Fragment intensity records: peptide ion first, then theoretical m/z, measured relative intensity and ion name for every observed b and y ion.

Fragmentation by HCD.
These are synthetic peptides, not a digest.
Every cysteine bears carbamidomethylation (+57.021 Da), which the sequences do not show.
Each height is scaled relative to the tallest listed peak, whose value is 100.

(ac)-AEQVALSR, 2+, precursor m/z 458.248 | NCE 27
446.272 100 (y(4))
545.341 56 (y(5))
371.156 36 (b(3))
375.235 26 (y(3))
262.151 25 (y(2))
673.399 24 (y(6))
470.225 22 (b(4))
243.098 20 (b(2))
175.119 13 (y(1))
401.725 11 (y(7)(2+))
541.262 8 (b(5))
337.203 6 (y(6)(2+))
273.174 3 (y(5)(2+))
654.346 2 (b(6))

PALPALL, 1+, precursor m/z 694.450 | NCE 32
413.276 100 (y(4))
282.181 82 (b(3))
169.097 63 (b(2))
450.271 28 (b(5))
245.186 21 (y(2))
563.355 21 (b(6))
526.360 14 (y(5))
379.234 7 (b(4))
316.223 3 (y(3))

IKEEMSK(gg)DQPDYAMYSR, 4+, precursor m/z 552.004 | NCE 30
556.255 100 (y(4))
425.214 93 (y(3))
627.292 54 (y(5))
790.355 38 (y(6))
708.327 31 (b(11)(2+))
602.287 19 (b(9)(2+))
262.151 18 (y(2))
175.119 11 (y(1))
631.312 11 (b(5))
789.859 11 (b(12)(2+))
825.377 10 (b(13)(2+))
242.186 9 (b(2))
278.631 9 (y(4)(2+))
500.271 7 (b(4))
501.721 7 (y(8)(2+))
1203.567 7 (b(9))
538.258 6 (b(8)(2+))
371.229 5 (b(3))
718.344 5 (b(6))
905.382 5 (y(7))
213.111 4 (y(3)(2+))
1002.435 4 (y(8))
1075.509 4 (b(8))
480.745 3 (b(7)(2+))
594.268 3 (b(14)(3+))
395.681 2 (y(6)(2+))
960.482 2 (b(7))

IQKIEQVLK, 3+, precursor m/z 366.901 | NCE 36
147.113 100 (y(1))
260.197 66 (y(2))
616.366 34 (y(5))
729.451 30 (y(6))
359.265 24 (y(3))
487.324 14 (y(4))
242.150 12 (b(2))
370.245 12 (b(3))
429.276 3 (y(7)(2+))
483.329 3 (b(4))
740.430 3 (b(6))
857.545 3 (y(7))
612.372 1 (b(5))

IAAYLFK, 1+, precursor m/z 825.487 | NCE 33
256.166 100 (b(3))
419.229 96 (b(4))
294.181 73 (y(2))
407.265 49 (y(3))
185.128 36 (b(2))
570.329 30 (y(4))
147.113 24 (y(1))
641.366 22 (y(5))
532.313 15 (b(5))
712.403 11 (y(6))
679.381 4 (b(6))

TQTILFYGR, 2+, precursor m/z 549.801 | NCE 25
869.488 100 (y(7))
230.114 67 (b(2))
655.356 54 (y(5))
542.272 33 (y(4))
768.440 30 (y(6))
331.161 19 (b(3))
395.204 12 (y(3))
232.140 5 (y(2))
444.245 5 (b(4))
175.119 4 (y(1))
499.277 2 (y(8)(2+))
557.329 2 (b(5))
997.547 2 (y(8))

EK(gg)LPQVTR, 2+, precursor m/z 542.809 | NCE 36
600.346 100 (y(5))
713.430 35 (y(6))
276.167 6 (y(2))
372.188 6 (b(2))
485.272 6 (b(3))
175.119 5 (y(1))
300.677 5 (y(5)(2+))
375.235 5 (y(3))
503.294 5 (y(4))
357.219 1 (y(6)(2+))

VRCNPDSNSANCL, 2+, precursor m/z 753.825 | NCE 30
292.133 100 (y(2))
1215.517 82 (b(11))
1101.474 71 (b(10))
530.250 62 (b(4))
688.278 51 (b(12)(2+))
742.330 47 (b(6))
943.405 43 (b(8))
406.175 32 (y(3))
1030.437 30 (b(9))
829.362 24 (b(7))
515.722 22 (b(9)(2+))
608.262 20 (b(11)(2+))
256.177 10 (b(2))
977.399 9 (y(9))
416.207 8 (b(3))
551.241 7 (b(10)(2+))
472.206 4 (b(8)(2+))
564.245 4 (y(5))
132.102 3 (y(1))

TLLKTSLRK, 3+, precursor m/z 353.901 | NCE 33
604.378 100 (y(5))
732.473 26 (y(6))
503.330 22 (y(4))
366.740 15 (y(6)(2+))
215.139 6 (b(2))
423.282 5 (y(7)(2+))
302.692 4 (y(5)(2+))
416.298 4 (y(3))
147.113 2 (y(1))
303.214 2 (y(2))
479.824 2 (y(8)(2+))
845.557 2 (y(7))